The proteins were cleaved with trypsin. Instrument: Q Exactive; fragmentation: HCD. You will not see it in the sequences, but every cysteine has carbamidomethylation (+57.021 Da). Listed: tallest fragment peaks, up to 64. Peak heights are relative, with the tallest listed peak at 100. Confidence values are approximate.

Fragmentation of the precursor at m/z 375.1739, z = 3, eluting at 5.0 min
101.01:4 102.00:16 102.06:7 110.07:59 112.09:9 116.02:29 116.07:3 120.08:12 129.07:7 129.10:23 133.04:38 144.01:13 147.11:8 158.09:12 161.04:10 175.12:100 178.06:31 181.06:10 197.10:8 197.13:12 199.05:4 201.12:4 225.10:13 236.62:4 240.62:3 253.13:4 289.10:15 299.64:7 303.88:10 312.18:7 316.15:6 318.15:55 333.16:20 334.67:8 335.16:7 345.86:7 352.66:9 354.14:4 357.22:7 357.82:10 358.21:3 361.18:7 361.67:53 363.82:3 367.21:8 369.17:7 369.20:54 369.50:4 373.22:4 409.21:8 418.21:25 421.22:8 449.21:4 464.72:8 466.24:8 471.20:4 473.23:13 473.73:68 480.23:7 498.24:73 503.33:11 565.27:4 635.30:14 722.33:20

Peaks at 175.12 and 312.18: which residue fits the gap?
Subtraction gives 137.06, which matches the residue mass of histidine (H) (137.06).

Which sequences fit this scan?
1) CQLSHEGHR | firm

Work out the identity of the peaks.
102.06 → imm(E)
110.07 → imm(H)
112.09 → imm(R-NH3)
133.04 → a1
158.09 → y1-NH3
175.12 → y1
197.10 → int. SH-CO
201.12 → int. LS
225.10 → int. SH
240.62 → y4-H2O²⁺
289.10 → b2
312.18 → y2
318.15 → y5²⁺
352.66 → y6-H2O²⁺
354.14 → int. SHE
361.67 → y6²⁺
369.17 → prec-H2O³⁺
369.20 → y3
369.50 → prec-NH3³⁺
409.21 → y7-H2O²⁺
418.21 → y7²⁺
466.24 → int. QLSH
471.20 → b4-H2O
473.23 → y8-H2O²⁺
473.73 → y8-NH3²⁺
480.23 → y4-H2O
498.24 → y4
635.30 → y5
722.33 → y6

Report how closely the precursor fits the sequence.
The theoretical m/z is 375.1736, which gives an error of +0.9 ppm.

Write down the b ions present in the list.
b2.

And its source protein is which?
Obscurin (OBSCN, Q5VST9), residues 3141 to 3149.

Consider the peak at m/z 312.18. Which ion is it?
That peak, m/z 312.18, is y2: the last 2 residues (HR), charge 1+.